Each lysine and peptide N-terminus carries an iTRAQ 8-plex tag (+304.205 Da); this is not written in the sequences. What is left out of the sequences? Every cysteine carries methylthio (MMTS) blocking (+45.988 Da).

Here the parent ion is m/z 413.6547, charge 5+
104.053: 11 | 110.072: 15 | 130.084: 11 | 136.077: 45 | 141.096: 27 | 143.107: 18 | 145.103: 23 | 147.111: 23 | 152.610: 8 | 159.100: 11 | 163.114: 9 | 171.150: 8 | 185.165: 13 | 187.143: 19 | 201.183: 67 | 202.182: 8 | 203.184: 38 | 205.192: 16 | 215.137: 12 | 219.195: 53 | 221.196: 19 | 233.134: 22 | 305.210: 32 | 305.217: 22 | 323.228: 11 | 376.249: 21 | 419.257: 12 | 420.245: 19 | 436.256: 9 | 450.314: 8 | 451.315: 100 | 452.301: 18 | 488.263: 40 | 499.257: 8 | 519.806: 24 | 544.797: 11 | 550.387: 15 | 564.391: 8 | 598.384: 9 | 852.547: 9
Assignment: DKGEYTLVVK (0.99)
Mods: only the fixed ones
Molecular formula: C73[13C]21H158N21[15N]3O26
Monoisotopic mass: 2063.2395 Da
Intensity explained: 25%
Cleavages seen: 5 of 9
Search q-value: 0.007
Source protein: Filamin-A (FLNA, P21333)
Species: Homo sapiens
Precursor neutral mass: 2063.237 Da
Order not shown by the fragments: G3-E4, Y5-V8
Peak labels: 136.077 [immonium Y], 420.245 [b1], 451.315 [y1], 519.806 [b4²⁺], 550.387 [y2], 852.547 [b2]

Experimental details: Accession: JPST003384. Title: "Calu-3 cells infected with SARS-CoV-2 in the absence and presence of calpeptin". The sample originates from Homo sapiens. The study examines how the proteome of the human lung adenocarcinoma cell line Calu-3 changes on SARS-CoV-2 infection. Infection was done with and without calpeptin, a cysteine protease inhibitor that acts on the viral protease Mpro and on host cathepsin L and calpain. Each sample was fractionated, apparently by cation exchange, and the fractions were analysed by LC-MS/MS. The sample: strain: Calu-3; material: cells. The proteins were cleaved with trypsin. Data were collected on TripleTOF 5600.